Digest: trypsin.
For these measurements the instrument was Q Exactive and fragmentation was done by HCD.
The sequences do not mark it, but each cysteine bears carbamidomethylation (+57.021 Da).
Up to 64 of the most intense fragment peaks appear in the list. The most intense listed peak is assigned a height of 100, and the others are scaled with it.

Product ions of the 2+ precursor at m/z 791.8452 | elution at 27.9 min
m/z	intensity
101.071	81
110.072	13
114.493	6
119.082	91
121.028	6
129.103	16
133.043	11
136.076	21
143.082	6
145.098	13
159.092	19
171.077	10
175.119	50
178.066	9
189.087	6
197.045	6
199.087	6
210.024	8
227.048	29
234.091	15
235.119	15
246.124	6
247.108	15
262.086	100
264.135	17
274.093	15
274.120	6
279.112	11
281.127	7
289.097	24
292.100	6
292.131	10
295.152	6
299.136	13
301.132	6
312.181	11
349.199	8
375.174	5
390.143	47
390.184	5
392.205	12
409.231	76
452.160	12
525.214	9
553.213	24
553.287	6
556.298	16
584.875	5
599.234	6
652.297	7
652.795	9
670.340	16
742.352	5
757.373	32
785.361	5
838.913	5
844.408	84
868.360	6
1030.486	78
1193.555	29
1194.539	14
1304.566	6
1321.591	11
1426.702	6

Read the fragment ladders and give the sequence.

The precursor, m/z 791.8452 with charge state 2+, has neutral mass 1581.676 Da.

The y ions, taken from the C-terminus, build up from water plus a proton (19.018):
y1 175.119: +156.101 = R
y2 312.181: +137.062 = H
y3 409.231: +97.050 = P
y4 556.298: +147.067 = F
y5 670.340: +114.042 = N
y6 757.373: +87.033 = S
y7 844.408: +87.035 = S
y8 1030.486: +186.078 = W
y9 1193.555: +163.069 = Y
Remainder from the last y ion to MH+: 389.13 = an open gap

Reading from the N-terminal end, the b series starts at a proton (1.007):
b2 262.086: +261.079 = perhaps C(+57.02) + T, or M(+15.99) + N (order unknown)
b3 390.143: +128.057 = Q
b4 553.213: +163.070 = Y

Combined: (261.079 Da)QYWSSNFPHR. These steps give only the mass of each gap.

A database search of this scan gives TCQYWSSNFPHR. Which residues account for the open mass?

261.079: TC[+57.0215], 261.078 by calculation
Calculated mass 1581.678 Da; observed 1581.676 Da.

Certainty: 0.99
Fragment annotation:
| m/z | ion |
|---|---|
| 175.12 | y1 |
| 312.18 | y2 |
| 409.23 | y3 |
| 556.30 | y4 |
| 670.34 | y5 |
| 757.37 | y6 |
| 844.41 | y7 |
| 1030.49 | y8 |
| 1193.56 | y9 |
| 1321.59 | y10 |
| 262.09 | b2 |
| 390.14 | b3 |
| 553.21 | b4 |
| 295.15 | y2-17 |
| 392.21 | y3-17 |
| 1304.57 | y10-17 |
| 652.30 | y10-18^2+ |
| 652.80 | y10-17^2+ |
| 234.09 | a2 |
| 525.21 | a4 |
| 235.12 | internal PH |
| 246.12 | internal WS-28 |
| 264.14 | internal QY-28 |
| 274.12 | internal WS |
| 289.10 | internal CQ |
| 292.13 | internal QY |
| 452.16 | internal CQY |
| 101.07 | imm. Q |
| 110.07 | imm. H |
| 133.04 | imm. C(cam) |
| 136.08 | imm. Y |
| 159.09 | imm. W |